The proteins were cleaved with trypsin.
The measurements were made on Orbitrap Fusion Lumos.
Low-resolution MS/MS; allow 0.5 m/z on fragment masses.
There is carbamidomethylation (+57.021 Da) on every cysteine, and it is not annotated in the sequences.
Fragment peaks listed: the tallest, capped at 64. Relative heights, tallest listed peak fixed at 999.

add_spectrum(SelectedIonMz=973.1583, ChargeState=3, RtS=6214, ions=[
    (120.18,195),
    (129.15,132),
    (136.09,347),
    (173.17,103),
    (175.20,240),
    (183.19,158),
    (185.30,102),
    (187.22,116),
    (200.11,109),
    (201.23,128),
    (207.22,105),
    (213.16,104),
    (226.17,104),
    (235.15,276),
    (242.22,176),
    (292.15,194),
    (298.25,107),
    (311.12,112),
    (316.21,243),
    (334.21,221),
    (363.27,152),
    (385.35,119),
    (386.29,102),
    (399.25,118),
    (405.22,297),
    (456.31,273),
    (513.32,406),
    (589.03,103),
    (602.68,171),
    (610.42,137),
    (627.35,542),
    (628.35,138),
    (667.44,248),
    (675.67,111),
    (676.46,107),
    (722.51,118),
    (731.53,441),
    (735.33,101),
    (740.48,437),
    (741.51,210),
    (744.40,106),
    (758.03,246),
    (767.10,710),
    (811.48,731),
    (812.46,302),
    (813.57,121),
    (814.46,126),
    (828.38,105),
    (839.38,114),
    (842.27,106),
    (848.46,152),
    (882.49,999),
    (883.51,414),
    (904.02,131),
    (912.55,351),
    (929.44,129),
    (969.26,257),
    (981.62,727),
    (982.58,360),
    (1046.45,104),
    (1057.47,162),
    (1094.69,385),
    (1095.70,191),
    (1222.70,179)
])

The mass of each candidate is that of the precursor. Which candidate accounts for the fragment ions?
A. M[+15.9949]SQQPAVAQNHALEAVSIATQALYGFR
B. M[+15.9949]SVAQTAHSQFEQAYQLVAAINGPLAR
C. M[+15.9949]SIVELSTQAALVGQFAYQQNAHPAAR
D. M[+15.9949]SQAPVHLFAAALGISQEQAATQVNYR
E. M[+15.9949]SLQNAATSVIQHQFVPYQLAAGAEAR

B
For the b and y ions, the match counts are 6 for A, 23 for B, 3 for C, 6 for D and 3 for E.

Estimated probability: 99%
Ion assignments:
120.18  imm F
136.09  imm Y
175.20  y1
235.15  b2
316.21  b3-H2O
334.21  b3
405.22  b4
456.31  y4
513.32  y5
627.35  y6
628.35  y6 13C
667.44  b12^2
722.51  b13-H2O^2 or y7-H2O
731.53  b13^2
740.48  y7
741.51  y7 13C
758.03  b14-H2O^2
767.10  b14^2
811.48  y8
812.46  y8 13C
839.38  b15-H2O^2
842.27  b8
848.46  b15^2 or y16-H2O^2
882.49  y9
883.51  y9 13C
912.55  b16^2
929.44  b9
969.26  b17^2
981.62  y10
982.58  y10 13C
1057.47  b10
1094.69  y11
1095.70  y11 13C
1222.70  y12